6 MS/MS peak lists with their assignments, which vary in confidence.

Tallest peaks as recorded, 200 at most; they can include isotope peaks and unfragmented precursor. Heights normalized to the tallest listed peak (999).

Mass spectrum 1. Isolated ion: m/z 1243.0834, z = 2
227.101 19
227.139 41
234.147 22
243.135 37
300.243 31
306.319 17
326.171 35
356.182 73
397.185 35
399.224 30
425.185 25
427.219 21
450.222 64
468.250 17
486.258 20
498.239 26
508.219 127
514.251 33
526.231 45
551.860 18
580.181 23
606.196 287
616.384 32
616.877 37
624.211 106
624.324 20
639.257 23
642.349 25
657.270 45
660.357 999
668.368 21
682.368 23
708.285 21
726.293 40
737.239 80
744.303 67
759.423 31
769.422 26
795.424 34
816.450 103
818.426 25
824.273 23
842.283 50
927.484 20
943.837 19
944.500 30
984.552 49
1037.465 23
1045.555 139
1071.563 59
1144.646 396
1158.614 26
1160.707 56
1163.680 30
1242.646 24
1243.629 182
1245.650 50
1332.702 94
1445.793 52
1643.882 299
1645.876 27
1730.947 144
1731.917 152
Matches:
* [-17.0265]-QFS[+79.9663]PTMSPTLSSITQGVPLDTSK | 98%
Chemical formula: C105H170N25O40PS; Precursor mass error: +1.1 ppm; Protein's organism: Homo sapiens
What each peak is:
  234.147 y(2)
  450.222 y(4)
  660.357 y(6)
  759.423 y(7)
  816.450 y(8)
  944.500 y(9)
  1045.555 y(10)
  1158.614 y(11)
  1245.650 y(12)
  1332.702 y(13)
  1445.793 y(14)
  1643.882 y(16)
  1730.947 y(17)
  624.211 b(5)
  842.283 b(7)
  642.349 y(6)-H2O
  927.484 y(9)-NH3
  425.185 b(4)-H3PO4
  526.231 b(5)-H3PO4
  606.196 b(5)-H2O
  657.270 b(6)-H3PO4
  737.239 b(6)-H2O
  744.303 b(7)-H3PO4
  824.273 b(7)-H2O
  326.171 internal-PLD
  399.224 internal-SPTL
  427.219 internal-PLDT
  486.258 internal-PTLSS
  514.251 internal-PLDTS

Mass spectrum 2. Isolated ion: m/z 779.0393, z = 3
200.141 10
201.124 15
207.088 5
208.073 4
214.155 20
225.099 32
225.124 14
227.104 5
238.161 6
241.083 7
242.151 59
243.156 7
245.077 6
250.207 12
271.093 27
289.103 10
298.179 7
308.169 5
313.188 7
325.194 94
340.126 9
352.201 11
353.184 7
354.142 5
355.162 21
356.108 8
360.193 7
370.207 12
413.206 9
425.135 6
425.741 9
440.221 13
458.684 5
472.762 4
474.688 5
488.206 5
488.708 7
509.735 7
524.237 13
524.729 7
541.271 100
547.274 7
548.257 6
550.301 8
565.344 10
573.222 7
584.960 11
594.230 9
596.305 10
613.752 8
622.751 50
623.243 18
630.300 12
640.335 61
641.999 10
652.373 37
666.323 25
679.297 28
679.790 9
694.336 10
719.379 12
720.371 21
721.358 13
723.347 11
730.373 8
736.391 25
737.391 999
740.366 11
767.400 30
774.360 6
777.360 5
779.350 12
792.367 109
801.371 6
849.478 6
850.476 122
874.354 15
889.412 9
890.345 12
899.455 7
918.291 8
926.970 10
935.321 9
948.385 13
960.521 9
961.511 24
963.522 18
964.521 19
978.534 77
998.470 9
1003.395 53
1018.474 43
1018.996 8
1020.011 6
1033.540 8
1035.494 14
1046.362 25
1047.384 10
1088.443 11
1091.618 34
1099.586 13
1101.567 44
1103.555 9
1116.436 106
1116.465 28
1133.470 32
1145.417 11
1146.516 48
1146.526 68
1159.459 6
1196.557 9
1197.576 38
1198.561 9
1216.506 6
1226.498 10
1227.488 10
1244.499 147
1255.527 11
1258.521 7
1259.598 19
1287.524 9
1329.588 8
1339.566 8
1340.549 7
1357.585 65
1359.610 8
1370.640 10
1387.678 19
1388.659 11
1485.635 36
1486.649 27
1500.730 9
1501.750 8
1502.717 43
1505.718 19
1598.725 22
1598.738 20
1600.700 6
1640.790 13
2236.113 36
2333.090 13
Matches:
* KTVEFNLT[+79.9663]DMPEIPENHLK | 40%
* KT[+79.9663]VEFNLTDMPEIPENHLK | 15%
* something else | 45%
The doubt is over which residue is modified.
What each peak is under the best match:
  640.335 y(5)
  737.391 y(6)
  850.476 y(7)
  425.741 y(7)(2+)
  719.379 b(6)
  360.193 b(6)(2+)
  1485.635 b(12)
  1598.725 b(13)
  720.371 y(6)-NH3
  961.511 y(8)-H2O
  1339.566 b(11)-NH3
  1387.678 b(12)-H3PO4
  694.336 b(12)-H3PO4(2+)
  1500.730 b(13)-H3PO4
  1486.649 b(12)+i

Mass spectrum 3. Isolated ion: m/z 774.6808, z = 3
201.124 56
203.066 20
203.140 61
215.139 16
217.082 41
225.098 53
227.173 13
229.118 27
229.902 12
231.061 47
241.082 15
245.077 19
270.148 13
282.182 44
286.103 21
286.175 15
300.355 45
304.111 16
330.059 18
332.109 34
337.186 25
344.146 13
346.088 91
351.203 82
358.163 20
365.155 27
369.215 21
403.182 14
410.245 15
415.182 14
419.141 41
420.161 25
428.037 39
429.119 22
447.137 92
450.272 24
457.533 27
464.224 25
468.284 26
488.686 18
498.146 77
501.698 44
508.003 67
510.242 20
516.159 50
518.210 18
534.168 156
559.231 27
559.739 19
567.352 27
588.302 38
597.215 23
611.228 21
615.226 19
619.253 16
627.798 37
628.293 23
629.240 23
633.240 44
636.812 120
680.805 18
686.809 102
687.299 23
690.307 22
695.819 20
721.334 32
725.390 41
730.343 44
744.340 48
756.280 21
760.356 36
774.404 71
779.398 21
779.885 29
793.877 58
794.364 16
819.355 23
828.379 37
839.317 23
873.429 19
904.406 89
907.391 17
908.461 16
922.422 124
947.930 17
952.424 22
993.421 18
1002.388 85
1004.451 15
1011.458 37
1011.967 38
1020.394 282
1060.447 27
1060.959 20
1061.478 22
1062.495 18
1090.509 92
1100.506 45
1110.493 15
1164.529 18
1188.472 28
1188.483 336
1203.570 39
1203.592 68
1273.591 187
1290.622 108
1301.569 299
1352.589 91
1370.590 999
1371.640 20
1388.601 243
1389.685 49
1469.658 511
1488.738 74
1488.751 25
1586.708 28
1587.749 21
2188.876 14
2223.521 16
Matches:
* HSAS[+79.9663]VGHTYPAISVVSTDDDLA | 90%
* HS[+79.9663]ASVGHTYPAISVVSTDDDLA | 5%
The doubt is over which residue is modified.
Chemical formula: C96H149N26O39P; Precursor mass error: -0.3 ppm; Protein's organism: Homo sapiens
What each peak is under the best match:
  203.140 y(2)
  225.098 b(2)
  756.280 b(7)
  1020.394 b(9)
  559.231 b(10)(2+)
  1188.483 b(11)
  1301.569 b(12)
  1388.601 b(13)
  744.340 b(14)(2+)
  1586.708 b(15)
  793.877 b(15)(2+)
  1060.447 b(20)(2+)
  415.182 y(4)-H2O
  365.155 b(4)-H3PO4
  464.224 b(5)-H3PO4
  839.317 b(8)-H2O
  420.161 b(8)-H2O(2+)
  922.422 b(9)-H3PO4
  1002.388 b(9)-H2O
  501.698 b(9)-H2O(2+)
  510.242 b(10)-H3PO4(2+)
  1090.509 b(11)-H3PO4
  1203.592 b(12)-H3PO4
  1290.622 b(13)-H3PO4
  1370.590 b(13)-H2O
  1389.685 b(14)-H3PO4
  1469.658 b(14)-H2O
  1488.751 b(15)-H3PO4
  828.379 b(16)-H2O(2+)
  1011.458 b(20)-H3PO4(2+)
  201.124 internal-IS
  203.066 internal-DD-CO
  217.082 internal-TD
  229.118 internal-DL
  231.061 internal-DD
  282.182 internal-PAI
  286.175 internal-SVV
  332.109 internal-TDD
  344.146 internal-DDL
  346.088 internal-DDD
  369.215 internal-PAIS
  403.182 internal-VSTD
  419.141 internal-STDD
  447.137 internal-TDDD
  468.284 internal-PAISV
  567.352 internal-PAISVV
  1011.967 b(20)-H3PO4(2+)+i

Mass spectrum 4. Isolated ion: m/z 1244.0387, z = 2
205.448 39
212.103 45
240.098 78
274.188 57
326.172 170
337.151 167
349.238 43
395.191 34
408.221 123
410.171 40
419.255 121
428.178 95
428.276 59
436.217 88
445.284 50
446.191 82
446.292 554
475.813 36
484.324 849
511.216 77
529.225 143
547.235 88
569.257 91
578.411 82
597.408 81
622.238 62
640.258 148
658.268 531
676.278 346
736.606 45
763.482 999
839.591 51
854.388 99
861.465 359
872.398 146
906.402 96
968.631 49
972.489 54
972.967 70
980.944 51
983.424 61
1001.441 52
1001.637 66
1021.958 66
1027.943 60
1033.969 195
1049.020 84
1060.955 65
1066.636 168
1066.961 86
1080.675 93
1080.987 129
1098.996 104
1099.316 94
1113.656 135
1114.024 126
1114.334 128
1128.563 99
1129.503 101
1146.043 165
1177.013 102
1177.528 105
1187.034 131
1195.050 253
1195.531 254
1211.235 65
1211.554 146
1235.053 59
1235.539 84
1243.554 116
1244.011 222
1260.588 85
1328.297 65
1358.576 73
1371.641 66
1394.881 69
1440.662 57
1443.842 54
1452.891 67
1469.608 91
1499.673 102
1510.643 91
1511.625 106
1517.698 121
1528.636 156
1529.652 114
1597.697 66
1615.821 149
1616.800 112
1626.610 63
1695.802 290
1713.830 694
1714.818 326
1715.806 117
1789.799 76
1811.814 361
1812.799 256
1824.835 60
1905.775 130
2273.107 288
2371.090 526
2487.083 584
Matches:
* SGTAETEPVEQDSS[+79.9663]QPS[+79.9663]LPLVR | 45%
* SGTAETEPVEQDS[+79.9663]SQPS[+79.9663]LPLVR | 40%
The doubt is over which residue is modified.
Protein's organism: Homo sapiens
What each peak is under the best match:
  274.188 y(2)
  484.324 y(4)
  597.408 y(5)
  861.465 y(7)
  1358.576 y(11)
  1811.814 y(15)
  906.402 y(15)(2+)
  446.191 b(5)
  547.235 b(6)
  676.278 b(7)
  872.398 b(9)
  1001.441 b(10)
  1129.503 b(11)
  1626.610 b(15)
  763.482 y(7)-H3PO4
  972.489 y(8)-NH3
  1260.588 y(11)-H3PO4
  1469.608 y(12)-NH3
  1517.698 y(13)-H3PO4
  1713.830 y(15)-H3PO4
  428.178 b(5)-H2O
  529.225 b(6)-H2O
  658.268 b(7)-H2O
  854.388 b(9)-H2O
  983.424 b(10)-H2O
  1528.636 b(15)-H3PO4
  1905.775 b(18)-H3PO4
  1195.050 parent-H3PO4(2+)
  2487.083 parent
  326.172 internal-EPV
  569.257 internal-PVEQD
  1529.652 b(15)-H3PO4+i

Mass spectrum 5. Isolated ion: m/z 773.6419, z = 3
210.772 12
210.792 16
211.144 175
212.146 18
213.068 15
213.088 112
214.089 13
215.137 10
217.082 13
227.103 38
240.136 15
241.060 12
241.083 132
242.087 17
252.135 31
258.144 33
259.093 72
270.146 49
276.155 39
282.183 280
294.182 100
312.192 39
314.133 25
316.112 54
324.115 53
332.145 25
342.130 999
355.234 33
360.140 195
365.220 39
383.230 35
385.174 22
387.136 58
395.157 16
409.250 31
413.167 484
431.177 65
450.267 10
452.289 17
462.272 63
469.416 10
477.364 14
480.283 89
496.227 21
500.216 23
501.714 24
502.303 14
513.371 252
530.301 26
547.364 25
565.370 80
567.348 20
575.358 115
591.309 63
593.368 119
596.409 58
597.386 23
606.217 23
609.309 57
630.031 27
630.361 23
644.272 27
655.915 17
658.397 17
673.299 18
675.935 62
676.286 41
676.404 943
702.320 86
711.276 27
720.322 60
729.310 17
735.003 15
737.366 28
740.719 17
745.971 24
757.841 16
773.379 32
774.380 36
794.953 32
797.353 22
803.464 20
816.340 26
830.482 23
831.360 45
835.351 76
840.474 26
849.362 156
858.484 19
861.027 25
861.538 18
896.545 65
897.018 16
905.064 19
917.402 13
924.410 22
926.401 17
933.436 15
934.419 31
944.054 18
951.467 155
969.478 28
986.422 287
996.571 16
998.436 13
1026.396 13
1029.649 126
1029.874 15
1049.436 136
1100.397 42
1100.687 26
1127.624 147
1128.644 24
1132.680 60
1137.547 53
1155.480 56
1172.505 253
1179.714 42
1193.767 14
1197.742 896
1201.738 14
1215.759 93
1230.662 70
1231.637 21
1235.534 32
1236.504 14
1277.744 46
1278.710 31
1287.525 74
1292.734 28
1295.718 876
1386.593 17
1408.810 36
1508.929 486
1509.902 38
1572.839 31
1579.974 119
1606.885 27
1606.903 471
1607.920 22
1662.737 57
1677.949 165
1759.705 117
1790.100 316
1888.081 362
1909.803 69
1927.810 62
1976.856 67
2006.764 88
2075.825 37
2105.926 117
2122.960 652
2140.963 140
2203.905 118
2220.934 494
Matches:
* NS[+79.9663]RSS[+79.9663]LQVDWHEEEWEK | 35%
* NSRS[+79.9663]S[+79.9663]LQVDWHEEEWEK | 35%
* NS[+79.9663]RS[+79.9663]SLQVDWHEEEWEK | 20%
The doubt is over which residue is modified.
Protein's organism: Homo sapiens
What each peak is under the best match:
  276.155 y(2)
  720.322 y(5)
  849.362 y(6)
  986.422 y(7)
  1172.505 y(8)
  1287.525 y(9)
  644.272 y(9)(2+)
  1386.593 y(10)
  757.841 y(11)(2+)
  258.144 y(2)-H2O
  702.320 y(5)-H2O
  831.360 y(6)-H2O
  1155.480 y(8)-NH3
  835.351 b(7)-H3PO4
  934.419 b(8)-H3PO4
  1049.436 b(9)-H3PO4
  1235.534 b(10)-H3PO4
  1759.705 b(14)-H3PO4

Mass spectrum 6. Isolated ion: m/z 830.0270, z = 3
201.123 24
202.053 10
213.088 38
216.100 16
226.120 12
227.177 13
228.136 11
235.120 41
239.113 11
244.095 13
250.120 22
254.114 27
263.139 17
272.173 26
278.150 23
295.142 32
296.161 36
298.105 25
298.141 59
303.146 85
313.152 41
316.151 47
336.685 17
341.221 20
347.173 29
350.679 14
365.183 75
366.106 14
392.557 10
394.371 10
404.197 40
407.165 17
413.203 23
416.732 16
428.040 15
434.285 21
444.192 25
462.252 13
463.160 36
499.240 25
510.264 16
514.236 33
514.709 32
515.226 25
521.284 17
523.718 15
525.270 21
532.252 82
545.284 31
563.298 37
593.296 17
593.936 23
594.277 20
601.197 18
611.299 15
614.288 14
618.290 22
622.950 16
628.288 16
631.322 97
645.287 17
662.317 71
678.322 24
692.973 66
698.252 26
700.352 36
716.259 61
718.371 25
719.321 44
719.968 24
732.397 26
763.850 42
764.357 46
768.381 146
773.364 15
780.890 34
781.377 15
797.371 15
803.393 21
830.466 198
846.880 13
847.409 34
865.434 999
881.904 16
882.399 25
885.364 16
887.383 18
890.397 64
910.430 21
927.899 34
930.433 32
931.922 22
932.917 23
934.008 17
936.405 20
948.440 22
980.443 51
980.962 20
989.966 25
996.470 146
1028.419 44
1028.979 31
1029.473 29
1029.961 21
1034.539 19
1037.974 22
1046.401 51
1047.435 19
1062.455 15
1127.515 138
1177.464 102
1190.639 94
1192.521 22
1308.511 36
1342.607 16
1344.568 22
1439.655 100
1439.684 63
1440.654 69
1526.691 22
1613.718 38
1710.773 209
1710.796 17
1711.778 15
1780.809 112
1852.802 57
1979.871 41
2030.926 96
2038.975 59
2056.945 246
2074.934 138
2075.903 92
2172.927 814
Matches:
* LSDPPTS[+79.9663]PSSPSQMMPHVQTHF | 95%
Chemical formula: C104H159N28O37PS2; Precursor mass error: -0.3 ppm; Protein's organism: Homo sapiens
What each peak is:
  303.146 y(2)
  404.197 y(3)
  532.252 y(4)
  631.322 y(5)
  768.381 y(6)
  865.434 y(7)
  996.470 y(8)
  1127.515 y(9)
  628.288 y(10)(2+)
  1342.607 y(11)
  1439.655 y(12)
  1526.691 y(13)
  763.850 y(13)(2+)
  1613.718 y(14)
  1710.773 y(15)
  2172.927 y(19)
  201.123 b(2)
  316.151 b(3)
  413.203 b(4)
  611.299 b(6)
  515.226 y(4)-NH3
  614.288 y(5)-NH3
  846.880 y(15)-H2O(2+)
  890.397 y(16)-H3PO4(2+)
  1037.974 y(19)-H3PO4(2+)
  298.141 b(3)-H2O
  593.296 b(6)-H2O
  797.371 parent-H3PO4(3+)
  213.088 internal-DP
  216.100 internal-SQ
  228.136 internal-VQ
  235.120 internal-PH
  239.113 internal-TH
  278.150 internal-PPT-H2O
  295.142 internal-PSQ-H2O
  296.161 internal-PPT
  313.152 internal-PSQ
  366.106 internal-PTS[+79.9663]
  444.192 internal-PSQM
  463.160 internal-PPTS[+79.9663]
  563.298 internal-PHVQT
  700.352 internal-PHVQTH
  764.357 y(13)(2+)+i
  1440.654 y(12)+i
  1711.778 y(15)+i

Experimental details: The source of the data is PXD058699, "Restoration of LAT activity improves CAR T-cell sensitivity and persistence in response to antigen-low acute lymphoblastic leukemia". The sample material stems from Homo sapiens. Digestion was done with trypsin. Spectra were acquired on Q Exactive HF-X. Fragment peaks have been charge-reduced to 1+ wherever their charge could be determined.